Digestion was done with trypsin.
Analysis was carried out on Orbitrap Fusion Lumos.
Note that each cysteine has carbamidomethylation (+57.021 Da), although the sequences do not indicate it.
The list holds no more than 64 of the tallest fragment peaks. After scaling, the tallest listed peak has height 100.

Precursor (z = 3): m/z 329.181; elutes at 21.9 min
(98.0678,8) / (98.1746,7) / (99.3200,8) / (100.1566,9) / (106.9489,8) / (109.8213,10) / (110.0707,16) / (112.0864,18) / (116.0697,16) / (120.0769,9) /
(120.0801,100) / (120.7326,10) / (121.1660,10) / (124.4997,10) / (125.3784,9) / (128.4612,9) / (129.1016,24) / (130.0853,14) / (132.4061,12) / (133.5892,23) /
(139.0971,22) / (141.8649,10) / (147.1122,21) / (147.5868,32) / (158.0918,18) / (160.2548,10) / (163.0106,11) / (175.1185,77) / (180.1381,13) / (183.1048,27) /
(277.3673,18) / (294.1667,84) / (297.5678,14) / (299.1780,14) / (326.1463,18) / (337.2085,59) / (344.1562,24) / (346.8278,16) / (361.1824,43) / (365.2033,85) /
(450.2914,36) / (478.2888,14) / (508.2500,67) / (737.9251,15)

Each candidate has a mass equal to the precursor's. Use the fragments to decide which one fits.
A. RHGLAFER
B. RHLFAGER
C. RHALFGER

Option C, RHALFGER.

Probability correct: 0.99
Fragment matches: y1 175.1185 | y3 361.1824 | y4 508.2500 | b2 294.1667 | b2 2+ 147.5868 | b3 365.2033 | b3 2+ 183.1048 | b4 478.2888 | y1-NH3 158.0918 | y3-NH3 344.1562 | a3 337.2085 | a4 450.2914 | imm(H) 110.0707 | imm(R-NH3) 112.0864 | imm(F) 120.0801